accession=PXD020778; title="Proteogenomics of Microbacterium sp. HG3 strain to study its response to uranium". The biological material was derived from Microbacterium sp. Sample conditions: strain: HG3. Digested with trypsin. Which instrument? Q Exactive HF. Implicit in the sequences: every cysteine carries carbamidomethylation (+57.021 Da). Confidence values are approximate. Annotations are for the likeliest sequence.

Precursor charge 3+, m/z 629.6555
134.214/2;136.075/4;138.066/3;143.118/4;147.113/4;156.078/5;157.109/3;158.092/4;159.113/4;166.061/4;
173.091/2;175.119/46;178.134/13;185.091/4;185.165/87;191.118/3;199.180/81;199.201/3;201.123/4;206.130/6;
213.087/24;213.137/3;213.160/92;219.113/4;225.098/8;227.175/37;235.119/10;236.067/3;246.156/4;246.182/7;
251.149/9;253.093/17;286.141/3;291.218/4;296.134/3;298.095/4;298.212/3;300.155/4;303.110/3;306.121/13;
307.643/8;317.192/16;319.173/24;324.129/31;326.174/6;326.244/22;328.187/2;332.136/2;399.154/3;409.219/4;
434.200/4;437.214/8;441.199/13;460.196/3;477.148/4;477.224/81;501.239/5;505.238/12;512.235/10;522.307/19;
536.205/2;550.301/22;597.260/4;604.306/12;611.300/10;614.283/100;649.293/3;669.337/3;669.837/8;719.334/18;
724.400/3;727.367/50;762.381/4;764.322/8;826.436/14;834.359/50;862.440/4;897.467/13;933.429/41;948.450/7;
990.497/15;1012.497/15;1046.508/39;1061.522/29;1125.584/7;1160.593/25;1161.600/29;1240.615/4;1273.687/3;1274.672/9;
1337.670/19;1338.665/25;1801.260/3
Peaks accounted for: y_1-H2O 157.109 | y_1-NH3 158.092 | y_1 175.119 | internal-PD-CO 185.091 | a_2 199.180 | internal-PD 213.087 | internal-DH-CO 225.098 | b_2 227.175 | internal-HP 235.119 | y_2 246.156 | internal-IH 251.149 | internal-DH 253.093 | internal-DAV 286.141 | internal-HC 298.095 | b_3 298.212 | internal-LAD 300.155 | internal-CAA 303.110 | y_5²⁺ 307.643 | y_3 317.192 | internal-ADH 324.129 | internal-PDI 326.174 | internal-LADH 437.214 | internal-PDID 441.199 | y_4-NH3 460.196 | y_4 477.224 | internal-PDIDA 512.235 | a_5 522.307 | b_5 550.301 | y_5-NH3 597.260 | internal-PDIDAV 611.300 | y_5 614.283 | y_12²⁺ 669.337 | y_6 727.367 | b_7 762.381 | y_7 826.436 | y_8 897.467 | b_9 990.497 | y_9 1012.497 | b_10 1061.522 | y_10 1125.584 | b_11 1160.593 | b_11 13C 1161.600 | y_11 1240.615 | b_12 1273.687 | y_12 1337.670 | y_12 13C 1338.665
Likeliest peptide: LLADHPDIDAVIHCAAR 0.98
Molecular formula: C81H131N25O25S
Error: -1.2 ppm
Share of listed intensity explained: 60%
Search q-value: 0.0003
Probably co-isolated: VLLVDDVADSGR (2+, m/z 629.83): b_2 213.160 | y_3 319.173 | b_3 326.244 | y_4 434.200 | y_5 505.238 | y_6 604.306 | y_7 719.334 | y_8 834.359 | y_9 933.429 | y_10 1046.508